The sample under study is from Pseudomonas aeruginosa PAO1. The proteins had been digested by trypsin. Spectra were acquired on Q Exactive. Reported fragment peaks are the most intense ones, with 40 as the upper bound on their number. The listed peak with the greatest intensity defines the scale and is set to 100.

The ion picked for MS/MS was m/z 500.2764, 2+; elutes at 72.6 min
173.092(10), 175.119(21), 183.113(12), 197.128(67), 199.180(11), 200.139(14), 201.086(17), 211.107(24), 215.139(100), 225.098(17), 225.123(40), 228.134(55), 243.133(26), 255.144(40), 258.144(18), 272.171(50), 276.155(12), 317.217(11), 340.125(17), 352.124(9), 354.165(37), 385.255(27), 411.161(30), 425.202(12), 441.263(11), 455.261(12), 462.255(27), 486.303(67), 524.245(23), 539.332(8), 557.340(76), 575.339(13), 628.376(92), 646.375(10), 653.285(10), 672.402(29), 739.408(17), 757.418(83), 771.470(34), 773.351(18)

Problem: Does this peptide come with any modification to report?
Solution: No, none to report.

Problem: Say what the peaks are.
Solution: 173.09 -> AT internal; 175.12 -> y1; 201.09 -> EA internal; 215.14 -> a2; 225.12 -> b2-H2O; 243.13 -> b2; 255.14 -> y2-NH3; 272.17 -> y2; 354.17 -> b3-H2O; 385.26 -> y3; 425.20 -> b4-H2O; 486.30 -> y4; 539.33 -> y5-H2O; 557.34 -> y5; 628.38 -> y6; 739.41 -> y7-H2O; 757.42 -> y7

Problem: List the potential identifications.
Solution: ELEAATLPR [very strong, 99%]
Looks chimeric with: SHDALESNALSVEK (3+, m/z 500.58): 225.10 -> b2; 276.16 -> y2; 340.13 -> b3; 411.16 -> b4; 462.26 -> y4; 524.25 -> b5; 575.34 -> y5; 646.38 -> y6; 653.29 -> b6